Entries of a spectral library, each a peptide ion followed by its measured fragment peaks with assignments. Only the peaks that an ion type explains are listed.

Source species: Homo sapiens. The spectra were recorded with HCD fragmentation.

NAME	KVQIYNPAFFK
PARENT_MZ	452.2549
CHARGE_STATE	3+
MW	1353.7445
# m/z, 相対強度 %, 帰属
136.076, 100, immonium Y
609.338, 68, y5
469.313, 54, b4
441.248, 28, y3
305.173, 25, y5^2+
129.102, 24, y1-H2O
512.286, 23, y4
294.180, 23, y2
316.165, 21, int PAF
120.081, 20, immonium F
632.375, 17, b5
169.097, 16, int PA
147.113, 16, y1
746.421, 15, b6
356.228, 15, b3
441.318, 14, a4
242.149, 12, int QI
723.379, 10, y6
141.102, 9, int PA-CO
729.396, 9, b6-NH3
130.086, 9, y1-NH3
278.113, 8, int YN
338.218, 8, b3-H2O
341.217, 7, int VQI
228.134, 7, int VQ
405.213, 6, int QIY
463.233, 6, int PAFF
214.154, 6, int QI-CO
604.377, 5, a5
339.201, 5, b3-NH3
283.140, 3, int NPA
210.159, 3, b2-H2O
228.170, 2, b2
219.113, 2, int AF
391.194, 2, int IYN
Confidence: high

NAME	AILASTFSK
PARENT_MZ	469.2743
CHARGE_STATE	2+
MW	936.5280
# m/z, 相対強度 %, 帰属
157.134, 100, a2
753.416, 82, y7
640.332, 50, y6
185.129, 42, b2
569.295, 34, y5
381.214, 16, y3
234.146, 16, y2
482.262, 11, y4
120.081, 9, immonium F
129.103, 6, y1-H2O
298.213, 6, b3
735.405, 6, y7-H2O
622.322, 5, y6-H2O
318.146, 4, int STF-H2O
242.114, 4, int AST-H2O
147.113, 4, y1
216.135, 4, y2-H2O
199.181, 3, int IL-CO
551.283, 3, y5-H2O
336.156, 3, int STF
130.087, 2, y1-NH3
272.162, 2, int LAS
227.176, 2, int IL
254.152, 2, int LAS-H2O
423.188, 2, int STFS
363.205, 1, y3-H2O
260.125, 1, int AST
Confidence: high

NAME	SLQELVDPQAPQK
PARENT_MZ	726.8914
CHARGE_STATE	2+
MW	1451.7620
# m/z, 相対強度 %, 帰属
668.375, 100, y6
372.226, 57, y3
783.401, 41, y7
173.129, 26, a2
995.554, 23, y9
458.226, 23, b4
258.109, 23, int QE
1124.596, 17, y10
443.261, 15, y4
226.119, 14, int PQ
617.826, 14, y11-H2O^2+
371.193, 14, int LQE
201.124, 13, b2
571.314, 11, b5
329.183, 11, b3
440.215, 7, b4-H2O
425.244, 7, int LVDP
297.158, 6, int PQA
1235.639, 6, y11-NH3
553.302, 5, b5-H2O
543.318, 5, a5
240.099, 5, int QE-H2O
353.182, 4, int LQE-H2O
230.114, 4, int QE-CO
129.102, 3, y1-H2O
242.150, 3, int LQ
554.294, 3, y5-NH3
311.172, 3, b3-H2O
1106.579, 3, y10-H2O
354.215, 3, y3-H2O
258.145, 2, y2-NH3
147.113, 2, y1
275.172, 2, y2
430.231, 2, a4
Confidence: high

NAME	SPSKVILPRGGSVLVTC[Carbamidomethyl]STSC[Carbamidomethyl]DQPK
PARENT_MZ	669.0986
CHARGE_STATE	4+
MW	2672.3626
# m/z, 相対強度 %, 帰属
696.423, 100, b14^2+
639.880, 76, b13^2+
129.102, 65, y1-H2O
244.166, 58, y2
922.394, 52, y8
133.043, 52, immonium C(cam)
734.314, 51, y6
835.362, 34, y7
499.288, 34, b5
355.198, 31, y3-NH3
745.957, 30, b15^2+
157.097, 30, a2
185.092, 29, b2
647.281, 27, y5
400.219, 24, b4
590.346, 19, b12^2+
216.134, 18, int SK
201.123, 18, int VT
487.251, 17, y4
1082.425, 16, y9
612.372, 15, b6
248.070, 15, int C[Carbamidomethyl]S
354.213, 14, y3-H2O
226.155, 14, y2-H2O
481.277, 14, b5-H2O
262.086, 13, int TC[Carbamidomethyl]
630.875, 13, b13-H2O^2+
313.187, 12, int PSK
101.071, 12, immonium Q
372.224, 11, y3
147.113, 11, y1
725.457, 11, b7
1183.471, 10, y10
404.124, 10, int C[Carbamidomethyl]DQ
787.477, 10, b16-H2O^2+
363.097, 9, int SC[Carbamidomethyl]D
272.124, 9, b3
254.113, 9, b3-H2O
198.124, 8, int SK-H2O
687.918, 8, b14-H2O^2+ 13C
687.417, 8, b14-H2O^2+
Confidence: high